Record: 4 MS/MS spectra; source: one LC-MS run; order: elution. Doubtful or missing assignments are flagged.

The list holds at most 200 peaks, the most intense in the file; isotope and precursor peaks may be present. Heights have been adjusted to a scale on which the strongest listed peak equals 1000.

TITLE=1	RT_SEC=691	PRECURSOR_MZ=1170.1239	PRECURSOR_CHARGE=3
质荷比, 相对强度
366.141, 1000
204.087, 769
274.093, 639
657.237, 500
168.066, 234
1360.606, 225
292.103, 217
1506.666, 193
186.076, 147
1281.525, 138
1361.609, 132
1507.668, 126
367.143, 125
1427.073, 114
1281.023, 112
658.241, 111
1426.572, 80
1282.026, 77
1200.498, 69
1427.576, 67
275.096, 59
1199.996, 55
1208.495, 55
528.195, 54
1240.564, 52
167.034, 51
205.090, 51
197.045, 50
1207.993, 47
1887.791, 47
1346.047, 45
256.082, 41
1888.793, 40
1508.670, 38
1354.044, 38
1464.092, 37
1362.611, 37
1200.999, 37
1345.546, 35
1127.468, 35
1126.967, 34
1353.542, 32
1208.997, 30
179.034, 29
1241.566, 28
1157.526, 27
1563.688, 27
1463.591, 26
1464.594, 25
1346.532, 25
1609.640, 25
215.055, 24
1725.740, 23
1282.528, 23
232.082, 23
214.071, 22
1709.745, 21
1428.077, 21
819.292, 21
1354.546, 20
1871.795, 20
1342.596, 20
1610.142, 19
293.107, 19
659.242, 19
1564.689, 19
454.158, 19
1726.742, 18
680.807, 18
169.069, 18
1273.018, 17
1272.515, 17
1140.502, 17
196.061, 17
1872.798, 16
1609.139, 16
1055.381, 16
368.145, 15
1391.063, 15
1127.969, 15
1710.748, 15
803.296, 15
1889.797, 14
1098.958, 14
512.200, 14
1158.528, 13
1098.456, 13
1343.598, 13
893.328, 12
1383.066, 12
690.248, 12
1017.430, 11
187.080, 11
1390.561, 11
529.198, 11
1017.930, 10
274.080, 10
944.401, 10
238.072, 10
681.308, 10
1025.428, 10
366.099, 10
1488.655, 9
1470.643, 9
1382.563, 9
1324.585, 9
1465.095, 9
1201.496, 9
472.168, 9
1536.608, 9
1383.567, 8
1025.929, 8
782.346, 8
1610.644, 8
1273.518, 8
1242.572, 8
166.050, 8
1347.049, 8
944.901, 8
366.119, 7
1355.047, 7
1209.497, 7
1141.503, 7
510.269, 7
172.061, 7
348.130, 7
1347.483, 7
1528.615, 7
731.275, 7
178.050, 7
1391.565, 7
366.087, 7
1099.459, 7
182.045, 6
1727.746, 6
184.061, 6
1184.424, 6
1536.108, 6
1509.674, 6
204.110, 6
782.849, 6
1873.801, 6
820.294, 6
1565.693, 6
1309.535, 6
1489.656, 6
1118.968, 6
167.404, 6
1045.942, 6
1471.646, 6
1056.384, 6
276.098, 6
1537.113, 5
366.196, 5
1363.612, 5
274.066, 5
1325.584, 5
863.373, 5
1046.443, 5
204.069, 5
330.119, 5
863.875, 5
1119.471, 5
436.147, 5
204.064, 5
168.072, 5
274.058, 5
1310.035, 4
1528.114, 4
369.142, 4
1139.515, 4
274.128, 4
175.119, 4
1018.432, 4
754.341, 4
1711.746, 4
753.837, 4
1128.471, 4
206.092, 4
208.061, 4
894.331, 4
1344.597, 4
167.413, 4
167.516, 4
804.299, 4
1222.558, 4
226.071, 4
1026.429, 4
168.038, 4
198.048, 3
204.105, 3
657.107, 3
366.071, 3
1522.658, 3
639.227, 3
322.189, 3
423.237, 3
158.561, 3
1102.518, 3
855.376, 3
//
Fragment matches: no assignments
Likeliest peptide: none found

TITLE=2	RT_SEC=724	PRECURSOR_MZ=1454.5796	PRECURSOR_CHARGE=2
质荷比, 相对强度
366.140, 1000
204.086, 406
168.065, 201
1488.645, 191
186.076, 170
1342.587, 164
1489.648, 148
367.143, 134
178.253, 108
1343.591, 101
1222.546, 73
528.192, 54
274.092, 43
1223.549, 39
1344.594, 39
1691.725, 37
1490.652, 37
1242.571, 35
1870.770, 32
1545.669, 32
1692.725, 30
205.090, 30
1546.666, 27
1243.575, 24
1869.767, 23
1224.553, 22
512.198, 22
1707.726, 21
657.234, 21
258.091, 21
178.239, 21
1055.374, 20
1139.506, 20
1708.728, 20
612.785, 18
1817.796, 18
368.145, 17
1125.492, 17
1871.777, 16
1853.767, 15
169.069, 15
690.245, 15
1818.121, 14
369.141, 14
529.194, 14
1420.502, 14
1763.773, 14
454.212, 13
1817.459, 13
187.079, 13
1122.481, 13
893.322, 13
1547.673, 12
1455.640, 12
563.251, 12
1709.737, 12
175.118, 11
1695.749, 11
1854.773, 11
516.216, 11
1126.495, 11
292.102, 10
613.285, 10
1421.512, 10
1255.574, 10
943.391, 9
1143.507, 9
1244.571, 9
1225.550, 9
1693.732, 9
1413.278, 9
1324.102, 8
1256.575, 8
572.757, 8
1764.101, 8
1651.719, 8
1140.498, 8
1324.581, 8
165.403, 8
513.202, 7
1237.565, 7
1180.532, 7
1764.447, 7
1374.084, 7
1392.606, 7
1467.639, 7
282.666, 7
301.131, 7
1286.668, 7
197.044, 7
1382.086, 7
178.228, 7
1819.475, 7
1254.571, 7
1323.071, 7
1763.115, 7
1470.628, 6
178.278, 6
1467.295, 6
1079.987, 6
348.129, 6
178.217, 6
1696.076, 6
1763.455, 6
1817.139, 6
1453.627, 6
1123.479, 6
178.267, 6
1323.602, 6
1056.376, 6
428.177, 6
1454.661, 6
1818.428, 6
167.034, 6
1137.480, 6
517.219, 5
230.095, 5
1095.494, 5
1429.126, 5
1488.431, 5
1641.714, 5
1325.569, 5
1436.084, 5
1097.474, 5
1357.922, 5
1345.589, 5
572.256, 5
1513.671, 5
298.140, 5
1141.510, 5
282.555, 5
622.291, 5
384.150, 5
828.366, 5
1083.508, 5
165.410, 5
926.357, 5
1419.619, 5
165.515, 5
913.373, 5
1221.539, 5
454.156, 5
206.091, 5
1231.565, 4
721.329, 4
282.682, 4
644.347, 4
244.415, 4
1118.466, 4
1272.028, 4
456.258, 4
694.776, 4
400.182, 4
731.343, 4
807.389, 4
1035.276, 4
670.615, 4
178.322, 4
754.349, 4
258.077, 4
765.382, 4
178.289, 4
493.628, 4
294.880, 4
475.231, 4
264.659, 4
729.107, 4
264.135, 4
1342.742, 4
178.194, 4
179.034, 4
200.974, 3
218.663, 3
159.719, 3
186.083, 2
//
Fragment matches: no assignments
Likeliest peptide: no reliable match

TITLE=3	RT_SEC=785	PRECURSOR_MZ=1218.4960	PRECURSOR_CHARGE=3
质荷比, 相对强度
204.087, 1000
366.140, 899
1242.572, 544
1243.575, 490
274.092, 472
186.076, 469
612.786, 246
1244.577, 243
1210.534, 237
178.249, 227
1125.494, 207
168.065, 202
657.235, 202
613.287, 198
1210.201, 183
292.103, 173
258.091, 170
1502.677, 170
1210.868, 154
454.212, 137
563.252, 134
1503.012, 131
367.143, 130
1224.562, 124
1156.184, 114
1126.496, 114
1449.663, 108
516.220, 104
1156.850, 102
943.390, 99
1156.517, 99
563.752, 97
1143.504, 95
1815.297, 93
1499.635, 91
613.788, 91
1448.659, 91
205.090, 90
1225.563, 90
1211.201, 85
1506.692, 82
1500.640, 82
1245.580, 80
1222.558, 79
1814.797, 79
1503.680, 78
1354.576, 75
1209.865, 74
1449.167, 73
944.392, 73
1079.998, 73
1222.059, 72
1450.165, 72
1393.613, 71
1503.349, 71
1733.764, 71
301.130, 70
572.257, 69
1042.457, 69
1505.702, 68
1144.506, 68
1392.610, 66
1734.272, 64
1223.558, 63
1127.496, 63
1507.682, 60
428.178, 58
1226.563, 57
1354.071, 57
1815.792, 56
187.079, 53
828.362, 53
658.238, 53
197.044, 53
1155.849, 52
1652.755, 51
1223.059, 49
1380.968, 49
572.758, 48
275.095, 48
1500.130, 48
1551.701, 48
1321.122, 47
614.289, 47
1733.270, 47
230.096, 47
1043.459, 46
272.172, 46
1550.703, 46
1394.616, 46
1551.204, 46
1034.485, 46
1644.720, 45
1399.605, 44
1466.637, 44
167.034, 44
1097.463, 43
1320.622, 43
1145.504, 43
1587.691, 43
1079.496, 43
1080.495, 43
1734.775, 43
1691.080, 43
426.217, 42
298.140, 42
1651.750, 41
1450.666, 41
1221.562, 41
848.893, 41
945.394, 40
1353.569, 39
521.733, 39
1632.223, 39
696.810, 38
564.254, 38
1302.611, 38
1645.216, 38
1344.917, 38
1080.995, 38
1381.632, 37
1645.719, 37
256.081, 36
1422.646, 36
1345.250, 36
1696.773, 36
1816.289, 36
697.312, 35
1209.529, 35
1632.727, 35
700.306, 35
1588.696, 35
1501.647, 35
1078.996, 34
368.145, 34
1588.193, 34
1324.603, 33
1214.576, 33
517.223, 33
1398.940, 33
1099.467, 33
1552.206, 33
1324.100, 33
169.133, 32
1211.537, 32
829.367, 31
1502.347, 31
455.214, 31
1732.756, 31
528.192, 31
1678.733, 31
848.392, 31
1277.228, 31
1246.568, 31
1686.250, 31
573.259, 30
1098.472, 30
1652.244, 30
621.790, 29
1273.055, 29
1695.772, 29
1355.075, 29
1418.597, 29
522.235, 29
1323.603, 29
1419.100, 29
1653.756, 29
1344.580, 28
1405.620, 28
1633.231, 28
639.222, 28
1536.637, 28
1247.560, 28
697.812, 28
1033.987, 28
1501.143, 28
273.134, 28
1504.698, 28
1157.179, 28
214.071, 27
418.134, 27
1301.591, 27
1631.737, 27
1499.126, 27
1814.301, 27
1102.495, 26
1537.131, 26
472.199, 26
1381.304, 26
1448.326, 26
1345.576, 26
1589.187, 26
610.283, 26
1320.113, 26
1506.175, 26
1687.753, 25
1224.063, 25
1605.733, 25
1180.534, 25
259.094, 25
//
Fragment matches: no assignments
Likeliest peptide: no reliable match

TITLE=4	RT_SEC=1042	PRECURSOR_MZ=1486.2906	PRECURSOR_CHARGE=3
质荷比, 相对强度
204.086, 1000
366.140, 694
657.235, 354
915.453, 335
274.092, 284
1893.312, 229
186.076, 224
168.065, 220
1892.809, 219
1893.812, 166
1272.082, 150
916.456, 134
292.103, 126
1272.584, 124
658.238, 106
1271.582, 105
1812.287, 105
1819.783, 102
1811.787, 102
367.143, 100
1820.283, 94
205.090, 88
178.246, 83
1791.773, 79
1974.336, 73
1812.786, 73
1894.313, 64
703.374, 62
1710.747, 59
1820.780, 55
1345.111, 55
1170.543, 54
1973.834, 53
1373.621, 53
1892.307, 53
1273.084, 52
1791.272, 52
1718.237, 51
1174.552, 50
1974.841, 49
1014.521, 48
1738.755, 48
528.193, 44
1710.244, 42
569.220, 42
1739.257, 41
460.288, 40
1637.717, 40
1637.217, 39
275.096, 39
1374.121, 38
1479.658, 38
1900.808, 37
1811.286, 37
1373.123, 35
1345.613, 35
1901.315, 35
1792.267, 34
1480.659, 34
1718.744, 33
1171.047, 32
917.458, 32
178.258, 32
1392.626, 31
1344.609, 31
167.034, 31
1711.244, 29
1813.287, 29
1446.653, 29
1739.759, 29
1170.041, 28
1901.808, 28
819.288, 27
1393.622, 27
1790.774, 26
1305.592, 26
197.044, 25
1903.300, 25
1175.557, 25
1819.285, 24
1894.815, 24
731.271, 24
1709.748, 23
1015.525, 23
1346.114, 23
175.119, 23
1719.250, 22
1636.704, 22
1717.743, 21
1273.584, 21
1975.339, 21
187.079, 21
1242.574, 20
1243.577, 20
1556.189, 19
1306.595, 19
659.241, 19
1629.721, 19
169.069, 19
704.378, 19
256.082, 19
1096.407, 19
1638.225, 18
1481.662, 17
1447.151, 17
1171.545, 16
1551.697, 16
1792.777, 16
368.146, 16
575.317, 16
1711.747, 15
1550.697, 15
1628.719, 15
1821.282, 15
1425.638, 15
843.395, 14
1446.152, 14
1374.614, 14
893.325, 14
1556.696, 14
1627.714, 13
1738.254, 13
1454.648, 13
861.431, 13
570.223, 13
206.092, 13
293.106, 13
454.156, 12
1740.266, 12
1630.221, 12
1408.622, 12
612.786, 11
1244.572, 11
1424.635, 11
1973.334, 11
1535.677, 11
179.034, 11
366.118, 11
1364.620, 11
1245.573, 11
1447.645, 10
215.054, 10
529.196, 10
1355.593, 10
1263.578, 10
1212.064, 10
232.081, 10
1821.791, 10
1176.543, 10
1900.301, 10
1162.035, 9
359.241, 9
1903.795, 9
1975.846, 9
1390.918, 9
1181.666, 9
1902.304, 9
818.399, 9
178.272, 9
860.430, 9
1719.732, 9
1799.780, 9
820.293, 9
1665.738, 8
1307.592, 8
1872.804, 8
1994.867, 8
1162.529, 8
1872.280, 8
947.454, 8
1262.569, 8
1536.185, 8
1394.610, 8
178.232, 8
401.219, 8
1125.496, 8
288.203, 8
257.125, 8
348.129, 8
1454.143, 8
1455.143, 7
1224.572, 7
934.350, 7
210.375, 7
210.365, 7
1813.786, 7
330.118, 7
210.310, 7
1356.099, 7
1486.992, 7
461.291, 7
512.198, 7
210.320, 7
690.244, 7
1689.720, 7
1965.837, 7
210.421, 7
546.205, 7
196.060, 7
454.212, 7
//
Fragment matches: 175.12 -> y1+, 460.29 -> y4+, 575.32 -> y5+, 703.37 -> y6+, 915.45 -> y8+, 1014.52 -> y9+, 1174.55 -> y10+, 1305.59 -> y11+, 1392.63 -> y12+, 1479.66 -> y13+, 1550.70 -> y14+, 1424.64 -> b13+, 1636.70 -> b15+, 843.40 -> b8-NH3+, 168.07 -> ox HexNAc-2H2O, 186.08 -> ox HexNAc-H2O, 204.09 -> ox HexNAc, 366.14 -> ox HexHexNAc, 528.19 -> ox Hex2HexNAc, 1170.04 -> Y0++, 1271.58 -> Y1++, 1344.61 -> Y1+Fuc++, 1373.12 -> Y2++, 1446.15 -> Y2+Fuc++, 257.13 -> QQ internal, 169.07 -> ox HexNAc-2H2O iso1, 187.08 -> ox HexNAc-H2O iso1, 205.09 -> ox HexNAc iso1, 206.09 -> ox HexNAc iso2, 367.14 -> ox HexHexNAc iso1, 368.15 -> ox HexHexNAc iso2, 461.29 -> y4+ iso1, 529.20 -> ox Hex2HexNAc iso1, 704.38 -> y6+ iso1, 916.46 -> y8+ iso1, 917.46 -> y8+ iso2, 1015.53 -> y9+ iso1, 1170.54 -> Y0++ iso1, 1171.05 -> Y0++ iso2, 1171.55 -> Y0++ iso3, 1175.56 -> y10+ iso1, 1272.08 -> Y1++ iso1, 1272.58 -> Y1++ iso2, 1273.08 -> Y1++ iso3, 1306.60 -> y11+ iso1, 1307.59 -> y11+ iso2, 1345.11 -> Y1+Fuc++ iso1, 1345.61 -> Y1+Fuc++ iso2, 1346.11 -> Y1+Fuc++ iso3, 1373.62 -> Y2++ iso1, 1374.12 -> Y2++ iso2, 1374.61 -> Y2++ iso3, 1393.62 -> y12+ iso1, 1425.64 -> b13+ iso1, 1446.65 -> Y2+Fuc++ iso1, 1447.15 -> Y2+Fuc++ iso2, 1447.65 -> Y2+Fuc++ iso3, 1480.66 -> y13+ iso1, 1481.66 -> y13+ iso2, 1551.70 -> y14+ iso1, 1637.72 -> b15+ iso1
Likeliest peptide: GLTFQQNASSMC(+57.02)VPDQDTAIR plus an N-glycan near 2118 Da; its composition is open - 0.90

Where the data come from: Derived from Homo sapiens. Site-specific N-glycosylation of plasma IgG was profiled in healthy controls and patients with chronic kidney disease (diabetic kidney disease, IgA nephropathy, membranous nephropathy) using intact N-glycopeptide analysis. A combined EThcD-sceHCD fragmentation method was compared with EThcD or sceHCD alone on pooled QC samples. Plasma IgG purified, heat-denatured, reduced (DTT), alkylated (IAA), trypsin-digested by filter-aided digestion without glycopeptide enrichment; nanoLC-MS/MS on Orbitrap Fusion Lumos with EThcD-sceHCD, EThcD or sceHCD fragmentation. The digestion used trypsin. The instrument in this experiment was Orbitrap Fusion Lumos; ions were fragmented by HCD.